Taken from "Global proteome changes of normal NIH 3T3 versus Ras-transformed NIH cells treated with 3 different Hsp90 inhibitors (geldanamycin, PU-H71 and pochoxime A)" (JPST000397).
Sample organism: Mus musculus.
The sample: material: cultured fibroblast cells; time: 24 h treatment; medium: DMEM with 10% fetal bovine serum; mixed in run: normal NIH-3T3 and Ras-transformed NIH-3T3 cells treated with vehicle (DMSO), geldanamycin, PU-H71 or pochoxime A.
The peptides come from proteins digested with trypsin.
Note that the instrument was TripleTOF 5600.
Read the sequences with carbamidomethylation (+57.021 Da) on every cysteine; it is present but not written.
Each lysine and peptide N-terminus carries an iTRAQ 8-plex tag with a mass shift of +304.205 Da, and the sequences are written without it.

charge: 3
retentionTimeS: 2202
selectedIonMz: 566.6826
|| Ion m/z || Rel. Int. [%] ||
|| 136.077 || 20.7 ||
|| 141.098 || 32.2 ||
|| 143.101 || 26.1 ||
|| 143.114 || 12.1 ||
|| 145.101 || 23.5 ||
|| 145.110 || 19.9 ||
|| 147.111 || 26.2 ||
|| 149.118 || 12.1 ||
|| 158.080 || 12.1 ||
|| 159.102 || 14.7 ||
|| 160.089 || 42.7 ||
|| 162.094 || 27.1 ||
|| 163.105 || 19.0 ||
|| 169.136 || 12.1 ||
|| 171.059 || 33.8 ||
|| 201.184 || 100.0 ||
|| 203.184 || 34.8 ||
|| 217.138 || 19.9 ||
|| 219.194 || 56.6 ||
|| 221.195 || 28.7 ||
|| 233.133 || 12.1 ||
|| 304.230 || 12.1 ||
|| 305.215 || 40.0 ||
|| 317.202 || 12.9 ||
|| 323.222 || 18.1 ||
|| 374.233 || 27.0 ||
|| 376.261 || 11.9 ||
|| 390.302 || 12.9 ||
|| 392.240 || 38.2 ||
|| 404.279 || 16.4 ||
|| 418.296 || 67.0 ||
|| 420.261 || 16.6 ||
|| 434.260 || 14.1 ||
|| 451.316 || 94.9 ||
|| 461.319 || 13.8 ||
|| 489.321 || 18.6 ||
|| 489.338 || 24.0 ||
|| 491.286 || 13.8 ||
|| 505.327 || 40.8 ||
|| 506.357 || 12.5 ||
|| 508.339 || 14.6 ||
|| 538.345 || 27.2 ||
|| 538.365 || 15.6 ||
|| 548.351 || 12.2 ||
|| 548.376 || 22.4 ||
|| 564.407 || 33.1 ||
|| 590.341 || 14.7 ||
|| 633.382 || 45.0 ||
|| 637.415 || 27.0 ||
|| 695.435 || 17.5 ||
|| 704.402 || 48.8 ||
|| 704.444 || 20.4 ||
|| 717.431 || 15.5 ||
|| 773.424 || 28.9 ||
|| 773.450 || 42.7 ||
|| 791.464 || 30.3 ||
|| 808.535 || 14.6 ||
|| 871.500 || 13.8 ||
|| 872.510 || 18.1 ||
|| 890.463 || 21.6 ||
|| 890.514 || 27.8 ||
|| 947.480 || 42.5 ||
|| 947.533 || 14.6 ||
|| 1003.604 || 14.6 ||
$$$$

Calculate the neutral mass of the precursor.
1697.026 Da, obtained as 3 × (m/z − 1.00728).

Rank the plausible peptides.
SLQASVLMIK
Confidence: high, 99%

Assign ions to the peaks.
- y1, 451.316
- y2, 564.407
- y3, 695.435
- y4, 808.535
- b1, 392.240
- b2, 505.327
- b3, 633.382
- b5, 791.464
- b6, 890.514
- b7, 1003.604
- b5-H2O, 773.450
- b6-H2O, 872.510

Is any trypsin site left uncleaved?
No missed sites.

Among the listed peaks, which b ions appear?
b1, b2, b3, b5, b6 and b7.

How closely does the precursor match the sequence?
Calculated m/z 566.6863 implies an error of -6.5 ppm.